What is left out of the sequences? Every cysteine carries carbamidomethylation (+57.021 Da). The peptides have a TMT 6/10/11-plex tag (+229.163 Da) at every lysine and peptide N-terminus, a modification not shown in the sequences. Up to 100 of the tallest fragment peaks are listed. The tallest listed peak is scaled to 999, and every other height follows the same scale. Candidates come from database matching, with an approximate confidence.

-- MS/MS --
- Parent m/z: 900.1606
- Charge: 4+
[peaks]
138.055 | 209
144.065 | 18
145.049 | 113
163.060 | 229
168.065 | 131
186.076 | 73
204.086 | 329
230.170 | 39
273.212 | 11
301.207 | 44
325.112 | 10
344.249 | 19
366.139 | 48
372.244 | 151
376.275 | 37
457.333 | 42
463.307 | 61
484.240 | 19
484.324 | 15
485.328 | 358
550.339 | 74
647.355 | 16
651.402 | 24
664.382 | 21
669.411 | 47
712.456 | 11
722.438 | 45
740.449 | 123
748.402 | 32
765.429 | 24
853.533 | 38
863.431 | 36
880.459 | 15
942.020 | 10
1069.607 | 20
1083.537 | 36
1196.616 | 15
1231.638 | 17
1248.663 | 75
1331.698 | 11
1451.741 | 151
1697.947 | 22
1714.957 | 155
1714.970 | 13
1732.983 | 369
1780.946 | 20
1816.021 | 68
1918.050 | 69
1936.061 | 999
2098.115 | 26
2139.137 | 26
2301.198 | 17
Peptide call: AAIPSALDTN(HexNAc2Hex9)SSK
ID confidence: highly likely
PTMs: an N-glycan of composition HexNAc2Hex9 on N10
Elemental formula: C139[13C]8H247N19[15N]2O80
Calculated mass: 3596.6114 Da
Matched intensity: 79%
Backbone bonds with an ion: 11 of 12
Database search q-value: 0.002
Protein match: Galectin-3-binding protein (LGALS3BP, Q08380)
Protein positions: 542-554
Protein's organism: Homo sapiens
Observed mass: 3596.613 Da
Peak assignments: 138.055 -> HexNAc fragment, 144.065 -> HexNAc fragment, 168.065 -> HexNAc-2H2O, 186.076 -> HexNAc-H2O, 204.086 -> HexNAc, 230.170 -> tag ion, 273.212 -> a1+, 301.207 -> b1+, 344.249 -> a2+, 366.139 -> HexHexNAc, 372.244 -> b2+, 376.275 -> y1+, 457.333 -> a3+, 463.307 -> y2+, 484.240 -> internal PSALD, 485.328 -> b3+, 550.339 -> y3+, 647.355 -> y4-NH3+, 651.402 -> b5-H2O+, 664.382 -> y4+, 669.411 -> b5+, 712.456 -> a6+, 722.438 -> b6-H2O+, 740.449 -> b6+, 748.402 -> y5-NH3+, 765.429 -> y5+, 853.533 -> b7+, 863.431 -> y6-NH3+, 880.459 -> y6+, 1069.607 -> b9+, 1231.638 -> y10-NH3+, 1248.663 -> y10+, 1732.983 -> Y0+, 1936.061 -> Y1+, 2139.137 -> Y2+, 2301.198 -> Y3+

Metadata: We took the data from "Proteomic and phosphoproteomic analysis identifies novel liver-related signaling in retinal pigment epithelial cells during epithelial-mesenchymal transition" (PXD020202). The sample comes from Homo sapiens. The study examines early signaling and protein abundance changes during epithelial-mesenchymal transition of human induced pluripotent stem cell-derived retinal pigment epithelium monolayers. EMT was induced by enzymatic dissociation or by co-treatment with TGF-beta and TNF-alpha, and the proteome and phosphoproteome were measured at 1 hour and 12 hours. Ten samples were multiplexed with TMT 10-plex. The sample: strain: hiPSC-derived retinal pigment epithelium (from IMR-90 fibroblast iPSCs); material: cells. Proteins were proteolysed with trypsin. The mass spectrometer was Q Exactive. Where isotope peaks gave a fragment's charge, it was converted to its singly charged m/z.